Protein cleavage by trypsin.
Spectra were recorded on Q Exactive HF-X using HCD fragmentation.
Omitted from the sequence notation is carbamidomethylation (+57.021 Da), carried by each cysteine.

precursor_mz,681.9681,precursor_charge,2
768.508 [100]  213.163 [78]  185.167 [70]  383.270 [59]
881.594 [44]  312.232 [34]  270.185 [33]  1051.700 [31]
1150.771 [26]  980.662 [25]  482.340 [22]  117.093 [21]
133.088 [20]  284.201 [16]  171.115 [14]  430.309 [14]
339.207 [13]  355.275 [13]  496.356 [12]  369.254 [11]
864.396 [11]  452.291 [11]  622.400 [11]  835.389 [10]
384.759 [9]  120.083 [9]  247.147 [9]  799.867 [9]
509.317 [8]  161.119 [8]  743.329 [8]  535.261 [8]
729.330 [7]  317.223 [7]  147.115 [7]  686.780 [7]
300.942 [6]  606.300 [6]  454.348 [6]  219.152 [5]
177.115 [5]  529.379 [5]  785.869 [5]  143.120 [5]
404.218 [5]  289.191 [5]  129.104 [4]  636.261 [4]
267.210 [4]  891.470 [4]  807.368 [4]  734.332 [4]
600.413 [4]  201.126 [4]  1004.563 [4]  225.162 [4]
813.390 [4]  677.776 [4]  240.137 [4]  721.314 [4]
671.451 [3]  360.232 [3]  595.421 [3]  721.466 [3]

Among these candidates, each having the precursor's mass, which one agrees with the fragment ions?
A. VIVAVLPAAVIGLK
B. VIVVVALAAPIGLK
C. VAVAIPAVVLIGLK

Candidate A, VIVAVLPAAVIGLK.

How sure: very high, 99%
Peak assignments:
129.104 y1-H2O+
143.120 int. VA-CO
147.115 y1+
171.115 int. VA
185.167 a2+
213.163 b2+
240.137 int. PAA
270.185 int. VAV
284.201 int. IVA
312.232 b3+
317.223 y3+
339.207 int. PAAV
355.275 a4+
383.270 b4+
384.759 y8++
430.309 y4+
452.291 int. PAAVI
454.348 a5+
482.340 b5+
509.317 int. PAAVIG
529.379 y5+
595.421 b6+
600.413 y6+
671.451 y7+
768.508 y8+
881.594 y9+
980.662 y10+
1051.700 y11+
1150.771 y12+